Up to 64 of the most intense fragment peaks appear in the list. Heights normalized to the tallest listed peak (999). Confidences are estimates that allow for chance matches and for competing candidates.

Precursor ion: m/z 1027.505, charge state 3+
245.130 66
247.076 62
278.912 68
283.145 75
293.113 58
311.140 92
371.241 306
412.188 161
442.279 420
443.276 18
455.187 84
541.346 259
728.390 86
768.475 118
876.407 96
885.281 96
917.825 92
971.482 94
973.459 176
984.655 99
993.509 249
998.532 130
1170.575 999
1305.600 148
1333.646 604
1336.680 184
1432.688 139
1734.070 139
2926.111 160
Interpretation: YFTPPQDLNTQVLMVYGDDDNIVAPVR (confidence 90%)
Theoretical neutral mass: 3079.4961 Da
Matched intensity: 63%
Bonds covered: 10 of 26
Protein match: Serine hydrolase (CAALFM_C307700WA, Q5ADX4)
Position in protein: 187-213
Organism: Candida albicans
Residues whose order the peaks leave open: Y1-F2, P4-Q11, V12-V15, G17-D18, N21-I22, P25-R27
Assignments:
- a2, 283.15
- b2, 311.14
- y3, 371.24
- b3, 412.19
- y4, 442.28
- y5, 541.35
- y7, 768.48
- y9, 998.53
- y11, 1170.58
- b11, 1305.60
- y12, 1333.65

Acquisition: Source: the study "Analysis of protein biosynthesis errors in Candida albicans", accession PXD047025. This sample is of Candida albicans origin. Glass-bead lysis, then 12% SDS-PAGE with 8 gel fractions per lane and in-gel tryptic digestion. C18 nanoLC with a 92 min gradient on a Q Exactive, DDA top-10 HCD. Reinjections used exclusion lists of the most abundant peptides. Cleaved with trypsin. The peptides were measured on Q Exactive.